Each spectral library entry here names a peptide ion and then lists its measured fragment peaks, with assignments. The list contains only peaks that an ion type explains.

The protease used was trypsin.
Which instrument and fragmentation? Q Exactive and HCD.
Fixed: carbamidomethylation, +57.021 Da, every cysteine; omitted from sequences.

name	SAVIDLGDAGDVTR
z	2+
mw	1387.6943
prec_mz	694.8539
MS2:
	131.081[95] a2
	159.076[285] b2
	175.119[181] y1
	201.123[89] VT internal
	229.118[85] ID internal
	258.145[863] b3
	328.187[169] VID internal
	371.230[103] b4
	375.235[100] y3
	468.248[112] b5-H2O
	486.256[220] b5
	547.282[153] y5
	618.320[321] y6
	733.347[244] y7
	790.367[999] y8
	903.456[457] y9
	1018.478[849] y10
	1131.563[430] y11
$$$$
Confidence: almost certain